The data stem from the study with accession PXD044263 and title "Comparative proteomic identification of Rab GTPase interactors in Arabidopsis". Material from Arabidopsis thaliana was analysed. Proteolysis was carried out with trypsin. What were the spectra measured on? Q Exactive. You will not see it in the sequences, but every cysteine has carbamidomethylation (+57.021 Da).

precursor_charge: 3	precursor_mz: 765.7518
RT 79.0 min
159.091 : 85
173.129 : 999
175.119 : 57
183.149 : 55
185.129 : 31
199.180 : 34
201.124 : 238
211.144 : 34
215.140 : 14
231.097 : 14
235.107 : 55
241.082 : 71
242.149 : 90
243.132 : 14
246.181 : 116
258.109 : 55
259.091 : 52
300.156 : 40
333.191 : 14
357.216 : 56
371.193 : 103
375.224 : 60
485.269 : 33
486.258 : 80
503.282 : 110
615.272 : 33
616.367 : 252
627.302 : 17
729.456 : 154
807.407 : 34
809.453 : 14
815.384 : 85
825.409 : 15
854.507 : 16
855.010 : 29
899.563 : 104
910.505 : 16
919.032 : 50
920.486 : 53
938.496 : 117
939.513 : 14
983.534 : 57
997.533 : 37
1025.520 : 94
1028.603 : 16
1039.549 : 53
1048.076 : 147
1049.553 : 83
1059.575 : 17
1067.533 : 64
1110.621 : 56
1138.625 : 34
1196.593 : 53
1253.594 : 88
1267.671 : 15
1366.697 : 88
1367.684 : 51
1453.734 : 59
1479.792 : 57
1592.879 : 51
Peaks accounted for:
246.181: y2
375.224: y3
503.282: y4
616.367: y5
729.456: y6
899.563: y8
1028.603: y9
854.507: y15++
919.032: y16++
983.534: y17++
1048.076: y18++
201.124: b2
815.384: b7
1025.520: b9
1138.625: b10
1267.671: b11
1453.734: b13
357.216: y3-H2O
485.269: y4-H2O
486.258: y4-NH3
910.505: y16-NH3++
1039.549: y18-NH3++
173.129: a2
997.533: a9
1110.621: a10
183.149: PL-CO internal
211.144: PL internal
231.097: EE-CO internal
241.082: EE-H2O internal
242.149: LQ internal
258.109: QE internal
259.091: EE internal
300.156: EGL internal
371.193: LQE internal
855.010: y15++ M+1
Peptide call: SIEEEARPLIEEGLILQEVK
Reliability: confident, 99%
Alternatives: none found
Precursor mass error: -1.5 ppm
Share of listed intensity explained: 75%
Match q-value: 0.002
Protein: Protein NRT1/ PTR FAMILY 8.3 (NPF8.3, P46032)
Measured neutral mass: 2294.234 Da
Peptide ends: one end was not made by the enzyme